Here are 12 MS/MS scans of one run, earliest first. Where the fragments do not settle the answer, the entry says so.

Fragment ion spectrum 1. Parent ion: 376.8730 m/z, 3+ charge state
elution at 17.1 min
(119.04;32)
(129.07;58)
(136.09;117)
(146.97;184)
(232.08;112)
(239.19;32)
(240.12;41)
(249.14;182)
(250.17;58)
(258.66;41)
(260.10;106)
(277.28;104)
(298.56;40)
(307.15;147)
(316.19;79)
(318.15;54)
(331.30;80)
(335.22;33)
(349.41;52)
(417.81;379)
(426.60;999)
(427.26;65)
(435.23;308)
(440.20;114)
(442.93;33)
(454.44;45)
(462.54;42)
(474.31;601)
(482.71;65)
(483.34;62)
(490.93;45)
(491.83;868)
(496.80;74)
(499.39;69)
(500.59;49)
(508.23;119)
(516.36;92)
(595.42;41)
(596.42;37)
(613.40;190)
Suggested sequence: IYKSHELE(-18.01)K (prob. 0.50); or IYKSHE(-18.01)LEK (prob. 0.30); or IYKS(-18.01)HELEK (prob. 0.10)
The site of the modification is ambiguous.
Assignments (best match):
(119.04;32) = ?
(129.07;58) = ?
(136.09;117) = Y immonium
(146.97;184) = y1
(232.08;112) = ?
(239.19;32) = ?
(240.12;41) = y2-H2O
(249.14;182) = a2
(250.17;58) = ?
(258.66;41) = ?
(260.10;106) = ?
(277.28;104) = b2
(298.56;40) = ?
(307.15;147) = ?
(316.19;79) = ?
(318.15;54) = ?
(331.30;80) = ?
(335.22;33) = ?
(349.41;52) = ?
(417.81;379) = y7-H2O++
(426.60;999) = y7++
(427.26;65) = ?
(435.23;308) = ?
(440.20;114) = ?
(442.93;33) = ?
(454.44;45) = ?
(462.54;42) = ?
(474.31;601) = ?
(482.71;65) = ?
(483.34;62) = ?
(490.93;45) = ?
(491.83;868) = b8++
(496.80;74) = ?
(499.39;69) = ?
(500.59;49) = ?
(508.23;119) = y8++
(516.36;92) = ?
(595.42;41) = ?
(596.42;37) = ?
(613.40;190) = ?

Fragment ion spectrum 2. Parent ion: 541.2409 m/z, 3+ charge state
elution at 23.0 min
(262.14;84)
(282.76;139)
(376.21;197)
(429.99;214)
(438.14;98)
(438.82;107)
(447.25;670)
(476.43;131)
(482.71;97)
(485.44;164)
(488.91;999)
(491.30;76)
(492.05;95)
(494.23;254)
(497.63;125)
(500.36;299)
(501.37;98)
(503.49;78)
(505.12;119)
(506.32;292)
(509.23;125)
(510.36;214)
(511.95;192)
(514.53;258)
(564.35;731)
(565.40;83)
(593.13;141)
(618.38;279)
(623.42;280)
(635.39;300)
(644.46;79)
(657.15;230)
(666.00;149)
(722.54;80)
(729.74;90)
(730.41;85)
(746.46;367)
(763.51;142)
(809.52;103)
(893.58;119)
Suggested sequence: N(+0.98)GKDQDAEQAPEYR (prob. 0.50); or NGKDQ(+0.98)DAEQAPEYR (prob. 0.10)
The site of the modification is ambiguous.
Assignments (best match):
(262.14;84) = ?
(282.76;139) = y4++
(376.21;197) = ?
(429.99;214) = ?
(438.14;98) = ?
(438.82;107) = ?
(447.25;670) = ?
(476.43;131) = ?
(482.71;97) = y8++
(485.44;164) = b9-H2O++
(488.91;999) = ?
(491.30;76) = ?
(492.05;95) = ?
(494.23;254) = b9++
(497.63;125) = ?
(500.36;299) = ?
(501.37;98) = ?
(503.49;78) = ?
(505.12;119) = ?
(506.32;292) = ?
(509.23;125) = ?
(510.36;214) = ?
(511.95;192) = ?
(514.53;258) = ?
(564.35;731) = y4
(565.40;83) = y4 13C
(593.13;141) = ?
(618.38;279) = y5-NH3
(623.42;280) = ?
(635.39;300) = y5
(644.46;79) = ?
(657.15;230) = ?
(666.00;149) = ?
(722.54;80) = ?
(729.74;90) = ?
(730.41;85) = b7
(746.46;367) = y6-NH3
(763.51;142) = y6
(809.52;103) = ?
(893.58;119) = ?

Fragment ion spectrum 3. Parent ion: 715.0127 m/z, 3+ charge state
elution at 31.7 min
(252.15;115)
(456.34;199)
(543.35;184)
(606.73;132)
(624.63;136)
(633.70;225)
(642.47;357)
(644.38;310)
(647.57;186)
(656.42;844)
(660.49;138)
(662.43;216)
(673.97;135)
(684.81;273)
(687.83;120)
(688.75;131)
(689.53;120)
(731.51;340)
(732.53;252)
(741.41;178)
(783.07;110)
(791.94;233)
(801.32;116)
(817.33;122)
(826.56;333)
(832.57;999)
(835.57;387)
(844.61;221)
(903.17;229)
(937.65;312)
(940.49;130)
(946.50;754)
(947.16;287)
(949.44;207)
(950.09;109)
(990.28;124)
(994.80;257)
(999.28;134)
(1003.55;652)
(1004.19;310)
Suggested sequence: HNSYTC(+57.02)E(-18.01)ATHKTSTSPIVK (prob. 0.25); or HNSYTC(+57.02)EAT(-18.01)HKTSTSPIVK (prob. 0.25); or HNSYT(-18.01)C(+57.02)EATHKTSTSPIVK (prob. 0.25); or HNS(-18.01)YTC(+57.02)EATHKTSTSPIVK (prob. 0.10)
The site of the modification is ambiguous.
Assignments (best match):
(252.15;115) = b2
(456.34;199) = y4
(543.35;184) = y5
(606.73;132) = ?
(624.63;136) = ?
(633.70;225) = ?
(642.47;357) = ?
(644.38;310) = y6
(647.57;186) = ?
(656.42;844) = b11++
(660.49;138) = ?
(662.43;216) = ?
(673.97;135) = ?
(684.81;273) = ?
(687.83;120) = ?
(688.75;131) = ?
(689.53;120) = ?
(731.51;340) = y7
(732.53;252) = ?
(741.41;178) = b13-H2O++
(783.07;110) = ?
(791.94;233) = b14-H2O++
(801.32;116) = b14++
(817.33;122) = ?
(826.56;333) = ?
(832.57;999) = y8
(835.57;387) = b15-H2O++
(844.61;221) = b15++
(903.17;229) = y16++
(937.65;312) = y17-H2O++
(940.49;130) = b17-H2O++
(946.50;754) = y17++
(947.16;287) = ?
(949.44;207) = b17++
(950.09;109) = ?
(990.28;124) = ?
(994.80;257) = ?
(999.28;134) = b18++
(1003.55;652) = y18++
(1004.19;310) = ?

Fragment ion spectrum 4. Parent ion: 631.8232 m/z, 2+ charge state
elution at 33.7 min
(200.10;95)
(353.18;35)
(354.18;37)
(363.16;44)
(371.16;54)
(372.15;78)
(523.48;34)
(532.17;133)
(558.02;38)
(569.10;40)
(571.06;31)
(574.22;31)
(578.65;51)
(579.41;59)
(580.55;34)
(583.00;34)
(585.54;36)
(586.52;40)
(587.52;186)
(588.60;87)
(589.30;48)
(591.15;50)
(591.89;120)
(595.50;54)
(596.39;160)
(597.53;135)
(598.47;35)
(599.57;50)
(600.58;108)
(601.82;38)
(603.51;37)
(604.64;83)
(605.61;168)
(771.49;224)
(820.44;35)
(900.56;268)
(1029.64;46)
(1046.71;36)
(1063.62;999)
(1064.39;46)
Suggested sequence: AQYED(-18.01)IAQKSK (prob. 0.85)
Assignments:
(200.10;95) = b2
(353.18;35) = ?
(354.18;37) = ?
(363.16;44) = b3
(371.16;54) = ?
(372.15;78) = ?
(523.48;34) = ?
(532.17;133) = y9++
(558.02;38) = ?
(569.10;40) = ?
(571.06;31) = ?
(574.22;31) = ?
(578.65;51) = ?
(579.41;59) = ?
(580.55;34) = ?
(583.00;34) = ?
(585.54;36) = ?
(586.52;40) = ?
(587.52;186) = y10-H2O++
(588.60;87) = ?
(589.30;48) = b5
(591.15;50) = ?
(591.89;120) = ?
(595.50;54) = ?
(596.39;160) = y10++
(597.53;135) = ?
(598.47;35) = ?
(599.57;50) = ?
(600.58;108) = ?
(601.82;38) = ?
(603.51;37) = ?
(604.64;83) = ?
(605.61;168) = ?
(771.49;224) = y7
(820.44;35) = ?
(900.56;268) = y8
(1029.64;46) = b9
(1046.71;36) = ?
(1063.62;999) = y9
(1064.39;46) = ?

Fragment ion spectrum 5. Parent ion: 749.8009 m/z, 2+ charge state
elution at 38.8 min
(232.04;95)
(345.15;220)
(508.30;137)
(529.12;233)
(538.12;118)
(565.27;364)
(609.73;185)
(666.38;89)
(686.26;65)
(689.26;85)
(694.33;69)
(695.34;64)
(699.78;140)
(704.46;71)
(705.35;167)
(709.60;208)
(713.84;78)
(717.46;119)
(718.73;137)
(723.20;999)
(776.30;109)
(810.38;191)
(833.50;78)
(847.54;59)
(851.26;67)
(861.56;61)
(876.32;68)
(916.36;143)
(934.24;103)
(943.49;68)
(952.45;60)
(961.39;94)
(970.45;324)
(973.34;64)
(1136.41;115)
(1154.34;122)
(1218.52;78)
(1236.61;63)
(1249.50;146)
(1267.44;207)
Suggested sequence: YVC(+57.02)DC(+47.98)SGTGYLGR (prob. 0.90)
Assignments:
(232.04;95) = y2
(345.15;220) = y3
(508.30;137) = y4
(529.12;233) = ?
(538.12;118) = b4
(565.27;364) = y5
(609.73;185) = y11-H2O++
(666.38;89) = y6
(686.26;65) = ?
(689.26;85) = b5
(694.33;69) = ?
(695.34;64) = ?
(699.78;140) = ?
(704.46;71) = ?
(705.35;167) = y7-H2O
(709.60;208) = ?
(713.84;78) = ?
(717.46;119) = ?
(718.73;137) = ?
(723.20;999) = y7
(776.30;109) = b6
(810.38;191) = y8
(833.50;78) = ?
(847.54;59) = ?
(851.26;67) = ?
(861.56;61) = ?
(876.32;68) = ?
(916.36;143) = b8-H2O
(934.24;103) = b8
(943.49;68) = y9-H2O
(952.45;60) = ?
(961.39;94) = y9
(970.45;324) = ?
(973.34;64) = b9-H2O
(1136.41;115) = b10-H2O
(1154.34;122) = b10
(1218.52;78) = y11-H2O
(1236.61;63) = y11
(1249.50;146) = b11-H2O
(1267.44;207) = b11

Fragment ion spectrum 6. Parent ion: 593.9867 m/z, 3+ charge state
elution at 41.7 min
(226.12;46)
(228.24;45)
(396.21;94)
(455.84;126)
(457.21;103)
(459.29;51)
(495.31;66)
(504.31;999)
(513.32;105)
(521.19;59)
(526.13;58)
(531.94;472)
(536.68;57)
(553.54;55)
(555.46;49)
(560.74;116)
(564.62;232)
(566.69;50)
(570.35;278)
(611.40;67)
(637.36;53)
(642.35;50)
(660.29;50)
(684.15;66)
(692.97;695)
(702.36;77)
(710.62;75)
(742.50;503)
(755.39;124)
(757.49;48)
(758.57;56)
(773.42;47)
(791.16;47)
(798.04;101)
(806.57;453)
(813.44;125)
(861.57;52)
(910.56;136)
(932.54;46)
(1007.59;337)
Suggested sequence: unknown

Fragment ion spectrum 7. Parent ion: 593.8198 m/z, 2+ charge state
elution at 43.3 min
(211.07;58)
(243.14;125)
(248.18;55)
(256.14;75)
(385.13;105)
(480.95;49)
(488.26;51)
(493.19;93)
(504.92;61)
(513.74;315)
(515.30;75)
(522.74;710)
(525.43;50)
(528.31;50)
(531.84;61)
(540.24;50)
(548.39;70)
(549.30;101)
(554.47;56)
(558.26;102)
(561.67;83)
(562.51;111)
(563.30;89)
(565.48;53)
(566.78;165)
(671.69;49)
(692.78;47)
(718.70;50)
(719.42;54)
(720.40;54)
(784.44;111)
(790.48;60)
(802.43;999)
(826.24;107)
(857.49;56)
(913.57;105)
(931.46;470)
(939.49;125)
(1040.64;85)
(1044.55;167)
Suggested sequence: AALEKSLED(-18.01)TK (prob. 0.35); or AALEKS(-18.01)LEDTK (prob. 0.30); or AALEKSLE(-18.01)DTK (prob. 0.25)
The site of the modification is ambiguous.
Assignments (best match):
(211.07;58) = ?
(243.14;125) = ?
(248.18;55) = y2
(256.14;75) = b3
(385.13;105) = b4
(480.95;49) = ?
(488.26;51) = ?
(493.19;93) = ?
(504.92;61) = ?
(513.74;315) = y9-H2O++
(515.30;75) = ?
(522.74;710) = y9++
(525.43;50) = ?
(528.31;50) = ?
(531.84;61) = ?
(540.24;50) = ?
(548.39;70) = ?
(549.30;101) = y10-H2O++
(554.47;56) = ?
(558.26;102) = y10++
(561.67;83) = ?
(562.51;111) = ?
(563.30;89) = ?
(565.48;53) = ?
(566.78;165) = ?
(671.69;49) = ?
(692.78;47) = ?
(718.70;50) = ?
(719.42;54) = ?
(720.40;54) = ?
(784.44;111) = y7-H2O
(790.48;60) = ?
(802.43;999) = y7
(826.24;107) = ?
(857.49;56) = ?
(913.57;105) = ?
(931.46;470) = y8
(939.49;125) = b9
(1040.64;85) = b10
(1044.55;167) = y9

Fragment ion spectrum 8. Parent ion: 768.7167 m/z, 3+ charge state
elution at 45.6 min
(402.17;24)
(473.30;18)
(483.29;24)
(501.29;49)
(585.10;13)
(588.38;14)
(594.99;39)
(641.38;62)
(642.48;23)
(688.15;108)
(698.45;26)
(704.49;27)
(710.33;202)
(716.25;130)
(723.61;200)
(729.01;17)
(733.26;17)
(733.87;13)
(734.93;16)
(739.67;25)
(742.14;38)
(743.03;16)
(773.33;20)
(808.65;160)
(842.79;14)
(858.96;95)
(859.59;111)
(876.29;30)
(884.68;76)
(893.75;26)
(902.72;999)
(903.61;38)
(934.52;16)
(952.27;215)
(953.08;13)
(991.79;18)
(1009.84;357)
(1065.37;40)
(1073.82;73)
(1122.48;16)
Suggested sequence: ASQDVSTAVAWYQQKPGQS(+27.99)PK (prob. 0.80)
Assignments:
(402.17;24) = b4
(473.30;18) = ?
(483.29;24) = b5-H2O
(501.29;49) = b5
(585.10;13) = ?
(588.38;14) = ?
(594.99;39) = y10++
(641.38;62) = y6
(642.48;23) = y6 13C
(688.15;108) = y11++
(698.45;26) = ?
(704.49;27) = b13++
(710.33;202) = ?
(716.25;130) = y19+++
(723.61;200) = y12++
(729.01;17) = ?
(733.26;17) = ?
(733.87;13) = ?
(734.93;16) = ?
(739.67;25) = ?
(742.14;38) = ?
(743.03;16) = ?
(773.33;20) = ?
(808.65;160) = y14++
(842.79;14) = ?
(858.96;95) = y15++
(859.59;111) = ?
(876.29;30) = ?
(884.68;76) = ?
(893.75;26) = ?
(902.72;999) = y16++
(903.61;38) = ?
(934.52;16) = ?
(952.27;215) = y17++
(953.08;13) = ?
(991.79;18) = ?
(1009.84;357) = y18++
(1065.37;40) = ?
(1073.82;73) = y19++
(1122.48;16) = ?

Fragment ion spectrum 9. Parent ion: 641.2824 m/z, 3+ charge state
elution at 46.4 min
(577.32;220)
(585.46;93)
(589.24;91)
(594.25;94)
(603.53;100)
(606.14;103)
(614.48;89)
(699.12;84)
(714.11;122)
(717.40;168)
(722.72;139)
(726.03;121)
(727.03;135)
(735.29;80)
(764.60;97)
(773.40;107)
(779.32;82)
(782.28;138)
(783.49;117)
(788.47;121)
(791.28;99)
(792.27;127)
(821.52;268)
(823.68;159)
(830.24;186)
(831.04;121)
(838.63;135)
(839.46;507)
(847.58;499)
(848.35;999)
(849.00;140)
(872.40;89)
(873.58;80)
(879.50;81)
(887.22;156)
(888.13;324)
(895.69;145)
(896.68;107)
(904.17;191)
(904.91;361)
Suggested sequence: unidentified

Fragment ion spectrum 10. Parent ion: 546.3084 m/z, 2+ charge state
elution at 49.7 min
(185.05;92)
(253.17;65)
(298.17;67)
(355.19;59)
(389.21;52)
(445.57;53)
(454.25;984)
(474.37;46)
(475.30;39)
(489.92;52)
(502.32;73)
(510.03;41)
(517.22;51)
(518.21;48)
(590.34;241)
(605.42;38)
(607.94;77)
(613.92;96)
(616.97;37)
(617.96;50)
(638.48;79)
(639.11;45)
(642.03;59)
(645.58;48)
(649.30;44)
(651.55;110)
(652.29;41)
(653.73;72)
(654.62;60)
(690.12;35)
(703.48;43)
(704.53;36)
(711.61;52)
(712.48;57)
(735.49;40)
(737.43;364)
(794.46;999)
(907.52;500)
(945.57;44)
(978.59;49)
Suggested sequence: LAIGFS(+27.99)TVQK (prob. 0.85)
Assignments:
(185.05;92) = b2
(253.17;65) = ?
(298.17;67) = b3
(355.19;59) = b4
(389.21;52) = ?
(445.57;53) = ?
(454.25;984) = y8++
(474.37;46) = a5
(475.30;39) = y4
(489.92;52) = y9++
(502.32;73) = b5
(510.03;41) = ?
(517.22;51) = ?
(518.21;48) = ?
(590.34;241) = y5
(605.42;38) = ?
(607.94;77) = ?
(613.92;96) = ?
(616.97;37) = ?
(617.96;50) = ?
(638.48;79) = ?
(639.11;45) = ?
(642.03;59) = ?
(645.58;48) = ?
(649.30;44) = ?
(651.55;110) = ?
(652.29;41) = ?
(653.73;72) = ?
(654.62;60) = ?
(690.12;35) = ?
(703.48;43) = ?
(704.53;36) = ?
(711.61;52) = ?
(712.48;57) = ?
(735.49;40) = ?
(737.43;364) = y6
(794.46;999) = y7
(907.52;500) = y8
(945.57;44) = b9
(978.59;49) = y9

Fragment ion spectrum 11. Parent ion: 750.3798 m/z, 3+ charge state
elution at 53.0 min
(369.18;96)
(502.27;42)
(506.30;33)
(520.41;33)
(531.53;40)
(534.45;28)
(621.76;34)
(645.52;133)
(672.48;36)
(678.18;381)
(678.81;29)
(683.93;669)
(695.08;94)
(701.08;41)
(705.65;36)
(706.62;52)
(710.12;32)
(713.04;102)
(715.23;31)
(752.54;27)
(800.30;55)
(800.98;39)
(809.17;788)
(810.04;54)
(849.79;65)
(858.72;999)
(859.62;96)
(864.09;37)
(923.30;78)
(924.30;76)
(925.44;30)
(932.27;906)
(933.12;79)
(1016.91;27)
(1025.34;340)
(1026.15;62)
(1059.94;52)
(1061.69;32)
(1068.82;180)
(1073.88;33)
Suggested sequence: ISWFVNNVEVHTAQTQT(-18.01)HR (prob. 0.55); or ISWFVNNVEVHTAQT(-18.01)QTHR (prob. 0.20); or ISWFVNNVEVHT(-18.01)AQTQTHR (prob. 0.05)
The site of the modification is ambiguous.
Assignments (best match):
(369.18;96) = b3-H2O
(502.27;42) = ?
(506.30;33) = ?
(520.41;33) = ?
(531.53;40) = y9++
(534.45;28) = b4
(621.76;34) = ?
(645.52;133) = y11++
(672.48;36) = ?
(678.18;381) = ?
(678.81;29) = ?
(683.93;669) = y17+++
(695.08;94) = y12++
(701.08;41) = ?
(705.65;36) = ?
(706.62;52) = ?
(710.12;32) = ?
(713.04;102) = y18+++
(715.23;31) = ?
(752.54;27) = ?
(800.30;55) = ?
(800.98;39) = ?
(809.17;788) = y14++
(810.04;54) = ?
(849.79;65) = ?
(858.72;999) = y15++
(859.62;96) = ?
(864.09;37) = b15++
(923.30;78) = ?
(924.30;76) = ?
(925.44;30) = ?
(932.27;906) = y16++
(933.12;79) = ?
(1016.91;27) = ?
(1025.34;340) = y17++
(1026.15;62) = ?
(1059.94;52) = ?
(1061.69;32) = y9
(1068.82;180) = y18++
(1073.88;33) = ?

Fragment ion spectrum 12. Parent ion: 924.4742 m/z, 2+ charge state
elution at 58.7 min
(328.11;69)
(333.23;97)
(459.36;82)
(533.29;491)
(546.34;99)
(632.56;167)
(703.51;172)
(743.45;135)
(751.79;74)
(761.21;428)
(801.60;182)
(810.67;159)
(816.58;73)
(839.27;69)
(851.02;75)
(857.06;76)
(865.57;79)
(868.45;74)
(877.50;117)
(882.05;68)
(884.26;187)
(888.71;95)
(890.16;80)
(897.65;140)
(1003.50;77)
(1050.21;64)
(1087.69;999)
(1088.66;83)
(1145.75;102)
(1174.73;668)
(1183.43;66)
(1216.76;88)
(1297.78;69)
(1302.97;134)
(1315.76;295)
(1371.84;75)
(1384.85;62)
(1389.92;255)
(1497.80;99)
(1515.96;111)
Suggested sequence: unassigned

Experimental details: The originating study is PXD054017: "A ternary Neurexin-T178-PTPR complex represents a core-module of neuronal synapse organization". The study's record names Mus musculus and Rattus norvegicus. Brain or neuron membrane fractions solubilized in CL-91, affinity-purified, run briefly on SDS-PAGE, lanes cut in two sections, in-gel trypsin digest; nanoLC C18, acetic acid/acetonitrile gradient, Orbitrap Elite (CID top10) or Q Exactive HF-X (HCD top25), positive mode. Digestion enzyme: trypsin. Fragment m/z values are accurate only to about 0.5.